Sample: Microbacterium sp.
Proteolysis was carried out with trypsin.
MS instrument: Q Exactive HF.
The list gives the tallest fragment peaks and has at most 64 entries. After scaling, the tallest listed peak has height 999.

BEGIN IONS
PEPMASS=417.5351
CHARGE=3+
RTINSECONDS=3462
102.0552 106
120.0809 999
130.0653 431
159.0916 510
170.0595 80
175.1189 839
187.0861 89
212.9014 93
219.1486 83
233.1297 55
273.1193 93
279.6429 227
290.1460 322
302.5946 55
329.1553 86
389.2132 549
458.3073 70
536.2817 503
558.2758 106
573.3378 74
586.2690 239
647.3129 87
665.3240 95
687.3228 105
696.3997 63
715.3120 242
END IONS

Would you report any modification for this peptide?
Negative.

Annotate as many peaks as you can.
{"immonium E": 102.0552, "immonium F": 120.0809, "immonium W": 159.0916, "y1": 175.1189, "y2-NH3": 273.1193, "y2": 290.1460, "b3": 329.1553, "y3": 389.2132, "y4": 536.2817, "a5": 558.2758, "b5": 586.2690, "y5-H2O": 647.3129, "y5": 665.3240, "a6": 687.3228, "b6": 715.3120}

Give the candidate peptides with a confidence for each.
GDRAWEFVDR
Reliability: confident

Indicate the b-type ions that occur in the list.
b3, b5 and b6.